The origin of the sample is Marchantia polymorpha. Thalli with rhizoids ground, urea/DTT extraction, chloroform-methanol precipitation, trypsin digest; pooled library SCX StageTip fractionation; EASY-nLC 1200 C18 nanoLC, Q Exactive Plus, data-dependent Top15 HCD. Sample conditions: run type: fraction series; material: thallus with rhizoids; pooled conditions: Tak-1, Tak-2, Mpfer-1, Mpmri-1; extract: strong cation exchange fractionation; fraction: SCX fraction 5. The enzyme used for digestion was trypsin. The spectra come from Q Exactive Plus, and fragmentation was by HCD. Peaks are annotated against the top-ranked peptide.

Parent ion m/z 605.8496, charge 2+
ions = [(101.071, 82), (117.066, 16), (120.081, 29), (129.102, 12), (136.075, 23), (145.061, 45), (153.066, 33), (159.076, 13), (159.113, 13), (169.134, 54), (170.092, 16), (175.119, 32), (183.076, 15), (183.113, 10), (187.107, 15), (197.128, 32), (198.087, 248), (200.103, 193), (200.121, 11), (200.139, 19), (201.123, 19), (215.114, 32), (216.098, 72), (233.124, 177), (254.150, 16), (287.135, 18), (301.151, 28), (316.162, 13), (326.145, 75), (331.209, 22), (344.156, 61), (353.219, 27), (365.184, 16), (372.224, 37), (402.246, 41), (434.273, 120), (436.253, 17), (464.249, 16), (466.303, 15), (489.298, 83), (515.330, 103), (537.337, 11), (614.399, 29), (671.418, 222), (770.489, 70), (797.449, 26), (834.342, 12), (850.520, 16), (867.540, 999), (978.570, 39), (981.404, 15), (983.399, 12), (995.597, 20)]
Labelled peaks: immonium Q = 101.07, a2 = 117.07, b2 = 145.06, SA internal = 159.08, PV-CO internal = 169.13, y1 = 175.12, PV internal = 197.13, b3-H2O = 198.09, AQ internal = 200.10, b3 = 216.10, PVG internal = 254.15, SAQ internal = 287.14, a4 = 316.16, b4-H2O = 326.15, y3 = 331.21, b4 = 344.16, PVGV internal = 353.22, y4 = 402.25, y9++ = 434.27, PVGVI internal = 466.30, y5 = 515.33, PVGVIA internal = 537.34, y6 = 614.40, y7 = 671.42, y8 = 770.49, y9-NH3 = 850.52, y9 = 867.54, y10-NH3 = 978.57, y10 = 995.60
Rank 1: GSAQPVGVIAGVR
Conf.: firm, 99%
PTMs: none | Error: +1.4 ppm | Intensity explained: 80% | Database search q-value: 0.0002 | Precursor neutral mass: 1209.685 Da